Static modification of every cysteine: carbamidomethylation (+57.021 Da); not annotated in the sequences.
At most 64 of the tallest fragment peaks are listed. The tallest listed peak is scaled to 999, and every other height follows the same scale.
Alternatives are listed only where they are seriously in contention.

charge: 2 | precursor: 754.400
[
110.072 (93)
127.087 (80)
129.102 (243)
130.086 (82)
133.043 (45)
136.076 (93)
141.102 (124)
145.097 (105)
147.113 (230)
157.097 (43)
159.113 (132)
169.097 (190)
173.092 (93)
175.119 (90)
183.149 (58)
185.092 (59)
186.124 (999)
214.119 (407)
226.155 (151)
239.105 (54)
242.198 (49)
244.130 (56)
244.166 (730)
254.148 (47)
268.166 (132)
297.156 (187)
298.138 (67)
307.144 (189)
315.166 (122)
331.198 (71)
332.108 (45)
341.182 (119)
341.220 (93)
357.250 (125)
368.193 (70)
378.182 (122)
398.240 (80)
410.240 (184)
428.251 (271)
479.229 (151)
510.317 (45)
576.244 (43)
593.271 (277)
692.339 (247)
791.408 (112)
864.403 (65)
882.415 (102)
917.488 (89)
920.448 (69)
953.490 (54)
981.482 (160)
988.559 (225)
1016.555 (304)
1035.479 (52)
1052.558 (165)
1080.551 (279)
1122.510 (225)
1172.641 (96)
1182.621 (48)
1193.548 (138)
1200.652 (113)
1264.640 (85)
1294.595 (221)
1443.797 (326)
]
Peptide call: RIM[Oxidation]NTYSVVPSPK
ID confidence: firm, 99%
Modified residues: oxidation on M3; Elemental formula: C66H110N18O20S; Explained intensity: 35%; Cleavages seen: 6 of 12; Neutral mass: 1506.785 Da; Termini: one end was not made by the enzyme; Residues the ladder does not order: R1-S7
Matched peaks:
y1-H2O	129.102
y1-NH3	130.086
imm. Y	136.076
y1	147.113
y2-H2O	226.155
a2	242.198
y2	244.166
y3	331.198
y4-H2O	410.240
y4	428.251
b7-H2O	864.403
b7	882.415
b8-CH4SO	917.488
a8	953.490
b8	981.482
b9-CH4SO	1016.555
a9	1052.558
b9	1080.551
b11	1264.640

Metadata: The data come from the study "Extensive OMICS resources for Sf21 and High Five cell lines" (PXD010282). The study's record names Spodoptera frugiperda and Trichoplusia ni. The sample: strain: Sf21; material: cells; extract: tryptic peptides, high pH reversed-phase prefractionated; method: MaxQuant Andromeda peak list, HCD FTMS. Digestion: trypsin. The software merged each recognised isotope cluster into one peak at charge 1.